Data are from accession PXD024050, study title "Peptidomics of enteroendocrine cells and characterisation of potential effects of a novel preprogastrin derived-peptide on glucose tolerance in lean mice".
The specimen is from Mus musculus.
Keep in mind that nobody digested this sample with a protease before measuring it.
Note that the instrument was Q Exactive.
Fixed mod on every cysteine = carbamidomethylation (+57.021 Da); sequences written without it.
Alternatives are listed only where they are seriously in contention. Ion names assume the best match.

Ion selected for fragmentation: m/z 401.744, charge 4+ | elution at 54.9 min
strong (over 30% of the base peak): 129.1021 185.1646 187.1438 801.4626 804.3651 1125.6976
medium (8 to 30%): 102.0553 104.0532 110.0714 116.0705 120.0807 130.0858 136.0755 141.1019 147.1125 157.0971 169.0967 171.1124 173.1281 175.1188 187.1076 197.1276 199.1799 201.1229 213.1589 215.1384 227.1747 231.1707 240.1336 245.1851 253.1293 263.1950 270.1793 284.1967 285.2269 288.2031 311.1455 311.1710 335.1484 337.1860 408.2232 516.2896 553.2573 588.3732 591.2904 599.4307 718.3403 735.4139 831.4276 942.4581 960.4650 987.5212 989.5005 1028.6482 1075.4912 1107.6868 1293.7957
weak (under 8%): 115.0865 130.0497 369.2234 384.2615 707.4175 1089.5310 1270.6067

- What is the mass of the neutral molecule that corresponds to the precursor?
  Neutral mass = 4 × (m/z − 1.00728) = 1602.947 Da.

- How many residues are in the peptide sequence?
  Residue count: 16.

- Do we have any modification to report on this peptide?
  No.

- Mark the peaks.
  147.1125 is y1 +K | 1028.6482 is y9 | 1125.6976 is y10 +P | 1293.7957 is y12 +PA | 169.0967 is b2 +AP | 240.1336 is b3 +A | 311.1710 is b4 +A | 408.2232 is b5 +P | 129.1021 is y1-H2O | 130.0858 is y1-NH3 | 1107.6868 is y10-H2O | 987.5212 is b11-H2O | 141.1019 is a2 | 337.1860 is PAAP internal | 102.0553 is Imm-E

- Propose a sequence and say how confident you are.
  APAAPAPAEKTPVKKK
Estimated confidence: near certain, 99%
Could also be: none found

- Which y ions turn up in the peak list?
  y1, y9, y10 and y12.

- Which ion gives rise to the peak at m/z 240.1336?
  The identity of the m/z 240.1336 peak is b3: the first 3 residues (APA), charge 1+.